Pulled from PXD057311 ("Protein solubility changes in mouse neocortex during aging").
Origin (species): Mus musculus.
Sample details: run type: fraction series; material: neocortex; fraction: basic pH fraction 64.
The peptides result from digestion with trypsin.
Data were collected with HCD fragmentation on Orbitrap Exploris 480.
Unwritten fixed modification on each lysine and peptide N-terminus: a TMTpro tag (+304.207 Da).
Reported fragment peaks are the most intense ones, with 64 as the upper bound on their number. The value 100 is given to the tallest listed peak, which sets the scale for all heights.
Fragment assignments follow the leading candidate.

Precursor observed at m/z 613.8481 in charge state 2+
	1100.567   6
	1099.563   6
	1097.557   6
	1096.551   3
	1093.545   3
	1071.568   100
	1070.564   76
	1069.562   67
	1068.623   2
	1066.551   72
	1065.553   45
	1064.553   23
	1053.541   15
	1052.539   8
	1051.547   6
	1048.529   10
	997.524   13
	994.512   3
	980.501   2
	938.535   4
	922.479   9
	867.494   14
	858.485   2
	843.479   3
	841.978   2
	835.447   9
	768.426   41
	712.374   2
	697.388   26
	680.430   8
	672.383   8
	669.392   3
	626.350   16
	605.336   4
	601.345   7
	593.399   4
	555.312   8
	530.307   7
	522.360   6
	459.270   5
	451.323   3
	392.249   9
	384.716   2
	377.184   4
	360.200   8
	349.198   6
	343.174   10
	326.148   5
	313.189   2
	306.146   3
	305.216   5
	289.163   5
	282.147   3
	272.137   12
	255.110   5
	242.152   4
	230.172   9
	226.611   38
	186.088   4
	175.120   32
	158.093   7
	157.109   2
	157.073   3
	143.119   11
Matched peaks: 175.120 -> y1, 289.163 -> y2, 360.200 -> y3, 459.270 -> y4, 530.307 -> y5, 601.345 -> y6, 672.383 -> y7, 835.447 -> y8, 392.249 -> b1, 555.312 -> b2, 626.350 -> b3, 697.388 -> b4, 768.426 -> b5, 867.494 -> b6, 938.535 -> b7, 157.109 -> y1-H2O, 158.093 -> y1-NH3, 272.137 -> y2-NH3, 343.174 -> y3-NH3, 669.392 -> a4, 605.336 -> precursor-NH3 2+, 242.152 -> int AAV, 306.146 -> int YAA, 313.189 -> int AAAV, 377.184 -> int YAAA, 305.216 -> tag ion
Peptide: SYAAAVANR (99%)
Modified residues: only the fixed ones; Formula: C47[13C]7H88N14[15N]2O16; Calculated monoisotopic mass: 1225.6740 Da; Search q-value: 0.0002; Protein match: Phosphatidylinositol-3,5-bisphosphate 3-phosphatase MTMR3 (Mtmr3, Q8K296); Location: 319-327; Protein's organism: Mus musculus; Precursor neutral mass: 1225.682 Da; Residues the ladder does not order: none